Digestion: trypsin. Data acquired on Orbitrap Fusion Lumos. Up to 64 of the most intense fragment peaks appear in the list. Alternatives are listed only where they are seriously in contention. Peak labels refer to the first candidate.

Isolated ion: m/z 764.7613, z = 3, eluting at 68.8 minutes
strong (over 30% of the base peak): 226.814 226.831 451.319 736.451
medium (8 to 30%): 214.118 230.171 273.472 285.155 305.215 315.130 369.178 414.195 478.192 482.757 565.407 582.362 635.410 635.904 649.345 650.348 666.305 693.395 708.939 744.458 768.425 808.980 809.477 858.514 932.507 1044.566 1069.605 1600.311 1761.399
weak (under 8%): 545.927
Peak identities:
y1	451.319
y4	736.451
y6^2	635.410
y7^2	708.939
y8^2	744.458
y9^2	808.980
y10^2	858.514
b2	214.118
b3	285.155
b4	414.195
internal NAE	315.130
internal NAEY	478.192
tag ion	305.215
y9^2 M+1	809.477
Top hit: VNAEYVEAFTK[+304.2071]GEVK[+304.2071], confident
Modifications: a TMTpro tag on K11 and a TMTpro tag on K15 | Chemical formula: C92[13C]14H168N20[15N]4O31 | Calculated monoisotopic mass: 2291.2658 Da | Bond coverage: 10 of 14 | Measured neutral mass: 2291.262 Da | Order not fixed by the main ion series: V1-N2, T10-K11, G12-V14